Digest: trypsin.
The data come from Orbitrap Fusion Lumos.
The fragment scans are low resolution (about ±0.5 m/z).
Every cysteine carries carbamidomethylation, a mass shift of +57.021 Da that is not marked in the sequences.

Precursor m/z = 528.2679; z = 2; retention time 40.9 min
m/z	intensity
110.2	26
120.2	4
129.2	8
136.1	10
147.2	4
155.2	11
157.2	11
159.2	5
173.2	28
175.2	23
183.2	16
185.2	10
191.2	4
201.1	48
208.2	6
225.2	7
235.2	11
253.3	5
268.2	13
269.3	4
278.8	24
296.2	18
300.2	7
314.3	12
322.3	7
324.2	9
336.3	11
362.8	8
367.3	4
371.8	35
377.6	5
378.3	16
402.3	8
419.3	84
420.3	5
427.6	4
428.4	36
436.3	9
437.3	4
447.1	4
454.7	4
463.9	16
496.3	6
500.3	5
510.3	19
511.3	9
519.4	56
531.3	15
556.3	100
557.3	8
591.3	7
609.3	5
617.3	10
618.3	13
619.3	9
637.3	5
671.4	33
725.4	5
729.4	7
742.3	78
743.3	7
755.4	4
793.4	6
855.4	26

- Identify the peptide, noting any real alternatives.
    EAIADHPFR, probability 0.99

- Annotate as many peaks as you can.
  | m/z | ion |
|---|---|
| 110.2 | immonium H |
| 120.2 | immonium F |
| 157.2 | y1-18 |
| 173.2 | a2 |
| 175.2 | y1 |
| 183.2 | b2-18 |
| 201.1 | b2 |
| 278.8 | y4^2 |
| 296.2 | b3-18 |
| 314.3 | b3 |
| 322.3 | y2 |
| 336.3 | y5^2 |
| 367.3 | b4-18 |
| 371.8 | y6^2 |
| 402.3 | y3-17 |
| 419.3 | y3 |
| 420.3 | y3 M+1 |
| 428.4 | y7^2 |
| 463.9 | y8^2 |
| 500.3 | b5 |
| 519.4 | p-18^2 |
| 556.3 | y4 |
| 557.3 | y4 M+1 |
| 609.3 | a6 |
| 637.3 | b6 |
| 671.4 | y5 |
| 725.4 | y6-17 |
| 742.3 | y6 |
| 743.3 | y6 M+1 |
| 855.4 | y7 |

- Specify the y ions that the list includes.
  y1, y2, y3, y4, y5, y6, y7 and y8.

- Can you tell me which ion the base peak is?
  At m/z 556.3: y4, corresponding to the last 4 residues (HPFR), charge 1+.

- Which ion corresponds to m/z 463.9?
  m/z 463.9 is identified as y8^2, representing the last 8 residues (AIADHPFR), charge 2+.